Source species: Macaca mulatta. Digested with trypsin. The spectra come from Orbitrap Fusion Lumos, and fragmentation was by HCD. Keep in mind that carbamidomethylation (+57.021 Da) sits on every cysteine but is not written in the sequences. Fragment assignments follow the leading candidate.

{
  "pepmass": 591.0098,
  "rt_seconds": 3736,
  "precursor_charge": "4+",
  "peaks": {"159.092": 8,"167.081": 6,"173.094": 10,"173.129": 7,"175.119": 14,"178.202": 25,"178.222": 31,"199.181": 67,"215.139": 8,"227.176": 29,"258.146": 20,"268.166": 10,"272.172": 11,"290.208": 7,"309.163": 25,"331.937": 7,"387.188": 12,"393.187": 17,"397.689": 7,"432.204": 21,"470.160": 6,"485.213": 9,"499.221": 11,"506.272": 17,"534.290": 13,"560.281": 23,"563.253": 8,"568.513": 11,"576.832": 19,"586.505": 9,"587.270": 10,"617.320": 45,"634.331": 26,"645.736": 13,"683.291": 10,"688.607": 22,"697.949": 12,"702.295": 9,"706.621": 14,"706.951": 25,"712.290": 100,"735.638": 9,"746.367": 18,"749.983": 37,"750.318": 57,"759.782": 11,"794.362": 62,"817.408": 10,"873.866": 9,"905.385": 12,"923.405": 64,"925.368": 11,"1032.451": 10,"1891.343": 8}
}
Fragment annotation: 175.119 y1 | 199.181 a2 | 227.176 b2 | 272.172 y2 | 309.163 y5^2 | 432.204 y3 | 586.505 precursor-H2O^4 | 617.320 y5 | 688.607 y17^3 | 712.290 y18^3 | 746.367 y6 | 749.983 y19^3 | 750.318 y19^3 M+1 | 817.408 y7
Best candidate: LLATLCSAEVCQCAEGKCPR with a calcium ion in place of two protons (+37.947 Da) (unlocalised)
Estimated confidence: 0.40
Lower-ranked matches: none in contention